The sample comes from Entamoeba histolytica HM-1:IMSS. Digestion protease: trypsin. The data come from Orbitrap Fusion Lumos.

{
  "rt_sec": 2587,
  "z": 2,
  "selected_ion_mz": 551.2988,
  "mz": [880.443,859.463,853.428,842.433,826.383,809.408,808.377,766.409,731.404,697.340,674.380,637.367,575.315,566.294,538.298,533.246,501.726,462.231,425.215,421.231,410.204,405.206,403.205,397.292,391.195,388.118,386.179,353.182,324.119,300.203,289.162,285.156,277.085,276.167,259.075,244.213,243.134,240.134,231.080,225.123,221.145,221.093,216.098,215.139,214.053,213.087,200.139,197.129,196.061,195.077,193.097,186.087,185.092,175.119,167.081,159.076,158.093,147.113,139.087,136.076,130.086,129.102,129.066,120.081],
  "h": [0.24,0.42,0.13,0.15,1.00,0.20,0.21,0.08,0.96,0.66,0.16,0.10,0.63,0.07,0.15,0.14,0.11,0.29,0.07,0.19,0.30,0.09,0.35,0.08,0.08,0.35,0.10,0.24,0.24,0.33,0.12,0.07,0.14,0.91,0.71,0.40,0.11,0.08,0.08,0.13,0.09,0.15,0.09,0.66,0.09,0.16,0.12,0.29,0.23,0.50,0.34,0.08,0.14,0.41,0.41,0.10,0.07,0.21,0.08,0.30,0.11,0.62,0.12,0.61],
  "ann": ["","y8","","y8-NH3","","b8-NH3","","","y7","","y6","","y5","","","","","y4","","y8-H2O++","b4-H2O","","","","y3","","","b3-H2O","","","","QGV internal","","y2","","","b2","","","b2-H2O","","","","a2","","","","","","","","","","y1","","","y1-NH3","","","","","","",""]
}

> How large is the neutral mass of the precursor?
The calculation (m/z − 1.00728) × 2 returns 1100.583 Da.

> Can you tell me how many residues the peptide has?
Number of residues: 10.

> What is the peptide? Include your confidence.
EIQGVIADTR [high, 99%]

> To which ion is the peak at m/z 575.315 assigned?
The m/z 575.315 peak is y5, meaning the last 5 residues (IADTR), charge 1+.

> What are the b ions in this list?
b2.

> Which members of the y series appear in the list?
y1, y2, y3, y4, y5, y6, y7 and y8.